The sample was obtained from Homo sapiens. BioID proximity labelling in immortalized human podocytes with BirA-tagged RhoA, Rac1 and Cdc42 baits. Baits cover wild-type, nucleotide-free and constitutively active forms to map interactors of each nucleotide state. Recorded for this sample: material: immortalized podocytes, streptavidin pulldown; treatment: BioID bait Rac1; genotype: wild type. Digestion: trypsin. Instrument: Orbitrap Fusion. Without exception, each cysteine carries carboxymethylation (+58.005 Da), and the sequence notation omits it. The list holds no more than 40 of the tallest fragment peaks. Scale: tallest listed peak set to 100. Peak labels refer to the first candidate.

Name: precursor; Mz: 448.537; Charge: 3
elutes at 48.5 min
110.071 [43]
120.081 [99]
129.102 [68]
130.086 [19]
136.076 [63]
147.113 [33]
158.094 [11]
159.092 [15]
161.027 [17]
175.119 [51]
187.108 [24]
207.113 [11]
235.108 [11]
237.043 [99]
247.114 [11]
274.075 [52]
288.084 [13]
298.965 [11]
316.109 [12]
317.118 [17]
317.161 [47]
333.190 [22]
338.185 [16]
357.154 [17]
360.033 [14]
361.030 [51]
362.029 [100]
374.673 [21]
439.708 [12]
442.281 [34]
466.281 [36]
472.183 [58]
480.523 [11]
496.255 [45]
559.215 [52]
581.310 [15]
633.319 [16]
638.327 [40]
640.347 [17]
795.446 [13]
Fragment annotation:
120.08,immonium F
136.08,immonium Y
472.18,b4
559.22,b5
175.12,y1
638.33,y5
466.28,y3
357.15,b3
338.19,y2
581.31,y4
288.08,internal-GDD
158.09,y1-NH3
Call: [Formyl]-RGDDSFGDKYR
ID confidence: 85%
Explained intensity: 36% | Bond coverage: 8 of 10 | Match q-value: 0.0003 | Protein's organism: Homo sapiens | Precursor neutral mass: 1342.589 Da